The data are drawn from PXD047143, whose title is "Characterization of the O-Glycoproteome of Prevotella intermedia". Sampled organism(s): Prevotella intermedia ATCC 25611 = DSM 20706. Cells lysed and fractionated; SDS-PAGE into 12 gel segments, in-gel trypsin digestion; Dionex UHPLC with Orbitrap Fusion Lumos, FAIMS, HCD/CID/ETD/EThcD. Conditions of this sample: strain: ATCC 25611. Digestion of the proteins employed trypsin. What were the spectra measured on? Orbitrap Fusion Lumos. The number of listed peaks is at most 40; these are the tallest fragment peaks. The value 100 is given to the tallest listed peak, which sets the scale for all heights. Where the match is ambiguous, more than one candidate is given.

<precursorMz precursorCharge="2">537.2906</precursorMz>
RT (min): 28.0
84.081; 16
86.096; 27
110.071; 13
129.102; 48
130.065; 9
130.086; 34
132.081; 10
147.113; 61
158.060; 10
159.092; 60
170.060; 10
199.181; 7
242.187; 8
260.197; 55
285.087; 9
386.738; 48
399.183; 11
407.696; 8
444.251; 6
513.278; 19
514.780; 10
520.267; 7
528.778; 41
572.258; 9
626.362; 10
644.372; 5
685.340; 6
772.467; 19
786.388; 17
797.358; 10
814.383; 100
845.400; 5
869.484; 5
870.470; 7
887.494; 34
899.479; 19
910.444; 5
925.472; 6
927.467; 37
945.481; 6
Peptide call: WDNRLELK
Assignment confidence: secure
Mods: none
Molecular formula: C48H76N14O14
Mass error: +0.1 ppm
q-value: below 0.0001
Neutral mass: 1072.567 Da
Peak labels:
84.081; 16 imm K-NH3
86.096; 27 imm L/I
110.071; 13 ?
129.102; 48 y1-H2O
130.065; 9 ?
130.086; 34 y1-NH3
132.081; 10 ?
147.113; 61 y1
158.060; 10 ?
159.092; 60 imm W
170.060; 10 ?
199.181; 7 ?
242.187; 8 y2-H2O
260.197; 55 y2
285.087; 9 ?
386.738; 48 y6^2
399.183; 11 b6-NH3^2
407.696; 8 b6^2
444.251; 6 y7^2
513.278; 19 int(NRLE)
514.780; 10 ?
520.267; 7 ?
528.778; 41 parent-NH3^2
572.258; 9 b4
626.362; 10 ?
644.372; 5 ?
685.340; 6 b5
772.467; 19 y6
786.388; 17 a6
797.358; 10 b6-NH3
814.383; 100 b6
845.400; 5 ?
869.484; 5 y7-H2O
870.470; 7 y7-NH3
887.494; 34 y7
899.479; 19 a7
910.444; 5 b7-NH3
925.472; 6 ?
927.467; 37 b7
945.481; 6 ?